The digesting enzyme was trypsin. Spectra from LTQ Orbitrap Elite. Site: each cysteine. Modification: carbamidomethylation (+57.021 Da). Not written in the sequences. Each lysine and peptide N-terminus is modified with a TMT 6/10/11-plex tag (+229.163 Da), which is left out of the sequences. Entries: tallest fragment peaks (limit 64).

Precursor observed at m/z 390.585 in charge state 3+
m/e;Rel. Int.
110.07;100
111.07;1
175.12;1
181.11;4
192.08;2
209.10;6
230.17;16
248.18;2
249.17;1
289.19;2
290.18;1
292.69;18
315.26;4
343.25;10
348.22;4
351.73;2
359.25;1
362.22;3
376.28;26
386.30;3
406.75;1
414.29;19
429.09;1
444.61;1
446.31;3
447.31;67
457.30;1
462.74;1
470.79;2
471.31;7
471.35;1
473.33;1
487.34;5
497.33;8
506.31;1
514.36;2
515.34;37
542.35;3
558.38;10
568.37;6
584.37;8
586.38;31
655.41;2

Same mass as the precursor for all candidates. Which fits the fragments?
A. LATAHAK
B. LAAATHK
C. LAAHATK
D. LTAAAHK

The peptide is LATAHAK (A). Matched b and y ion counts: 10 for A, 3 for B, 3 for C and 7 for D.

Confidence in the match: near certain, 99%
Assignments: H immonium = 110.07; internal AH-CO = 181.11; internal AH = 209.10; intact tag = 230.17; y3++ = 292.69; a1 = 315.26; b1 = 343.25; y1-NH3 = 359.25; b5++ = 362.22; y1 = 376.28; a2 = 386.30; b2 = 414.29; y2 = 447.31; a3 = 487.34; b3-H2O = 497.33; b3 = 515.34; a4 = 558.38; b4-H2O = 568.37; y3 = 584.37; b4 = 586.38; y4 = 655.41